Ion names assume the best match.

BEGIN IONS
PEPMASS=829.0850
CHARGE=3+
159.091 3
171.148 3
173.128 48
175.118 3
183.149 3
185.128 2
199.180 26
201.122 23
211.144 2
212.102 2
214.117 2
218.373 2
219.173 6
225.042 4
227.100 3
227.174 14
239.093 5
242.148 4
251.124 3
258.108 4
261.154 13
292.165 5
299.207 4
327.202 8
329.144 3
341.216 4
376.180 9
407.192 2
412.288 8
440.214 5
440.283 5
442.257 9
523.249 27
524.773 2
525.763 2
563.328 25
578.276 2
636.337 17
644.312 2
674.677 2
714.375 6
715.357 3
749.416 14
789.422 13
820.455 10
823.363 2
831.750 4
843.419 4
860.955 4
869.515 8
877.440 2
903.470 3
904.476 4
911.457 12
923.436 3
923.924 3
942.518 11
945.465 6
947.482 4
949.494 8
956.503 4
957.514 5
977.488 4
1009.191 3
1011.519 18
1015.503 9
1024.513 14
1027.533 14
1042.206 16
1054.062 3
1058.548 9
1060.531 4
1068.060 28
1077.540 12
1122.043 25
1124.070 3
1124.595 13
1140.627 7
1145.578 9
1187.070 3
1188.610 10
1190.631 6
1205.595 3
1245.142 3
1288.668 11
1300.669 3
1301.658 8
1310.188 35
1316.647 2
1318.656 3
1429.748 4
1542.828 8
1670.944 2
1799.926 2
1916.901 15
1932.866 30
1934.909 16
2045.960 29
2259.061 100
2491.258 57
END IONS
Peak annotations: 175.118 y1 +R; 563.328 y5; 789.422 y7 +PE; 903.470 y8 +N; 1932.866 y18; 2045.960 y19 +I; 2259.061 y22 +GGV; 227.174 b2 +IL; 341.216 b4 +GG; 440.283 b5 +V; 1318.656 y12-H2O; 1060.531 b11-H2O; 199.180 a2; 412.288 a5; 214.117 internal GGV; 292.165 internal PPP; 327.202 internal LGGV; 904.476 y8 M+1
Putative peptide: ILGGVISAISEAAAQYNPEPPPPR and a calcium ion in place of two protons (+37.947 Da), position not fixed by the fragments
How sure: 0.40
Measured neutral mass: 2484.233 Da

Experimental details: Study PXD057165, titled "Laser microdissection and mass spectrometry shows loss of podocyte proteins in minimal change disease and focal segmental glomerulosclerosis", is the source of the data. The sample under study is from Homo sapiens. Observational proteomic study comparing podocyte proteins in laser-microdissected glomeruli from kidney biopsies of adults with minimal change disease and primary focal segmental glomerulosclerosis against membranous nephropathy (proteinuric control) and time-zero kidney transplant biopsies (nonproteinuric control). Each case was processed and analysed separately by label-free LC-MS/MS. Experimental condition: material: kidney glomeruli (laser-microdissected, FFPE biopsy); clinical group: membranous nephropathy. The digesting enzyme was trypsin. Mass spectrometer used: Q Exactive.